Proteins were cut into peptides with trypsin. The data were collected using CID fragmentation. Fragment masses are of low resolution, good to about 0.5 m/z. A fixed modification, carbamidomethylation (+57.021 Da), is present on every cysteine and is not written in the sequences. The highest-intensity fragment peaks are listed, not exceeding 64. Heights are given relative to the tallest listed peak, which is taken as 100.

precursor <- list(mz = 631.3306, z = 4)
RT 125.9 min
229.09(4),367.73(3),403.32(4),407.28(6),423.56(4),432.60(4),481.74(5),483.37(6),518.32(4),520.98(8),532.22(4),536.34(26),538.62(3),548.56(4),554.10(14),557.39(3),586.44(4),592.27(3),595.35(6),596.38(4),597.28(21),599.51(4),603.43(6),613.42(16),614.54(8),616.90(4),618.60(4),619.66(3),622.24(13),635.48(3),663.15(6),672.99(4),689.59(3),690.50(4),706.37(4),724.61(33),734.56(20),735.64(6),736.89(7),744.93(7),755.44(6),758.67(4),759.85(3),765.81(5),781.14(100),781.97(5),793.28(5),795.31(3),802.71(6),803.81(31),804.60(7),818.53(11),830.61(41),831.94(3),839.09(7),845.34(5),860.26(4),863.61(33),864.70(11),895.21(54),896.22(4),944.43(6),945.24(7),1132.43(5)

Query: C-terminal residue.
Lysine (K).

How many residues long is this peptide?
It has 22 residues.

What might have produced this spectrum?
{"FKDVAGADEEKQELVEVVEFLK": 0.99}

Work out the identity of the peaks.
  407.28 y3
  536.34 y4
  554.10 b15+++
  597.28 b16+++
  635.48 y5
  689.59 b7
  724.61 b13++
  734.56 y6
  735.64 y6 13C
  781.14 b14++
  830.61 b15++
  860.26 y14++
  863.61 y7
  864.70 y7 13C
  895.21 b16++

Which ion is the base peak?
It is b14++ at m/z 781.14: the first 14 residues (FKDVAGADEEKQEL), charge 2+.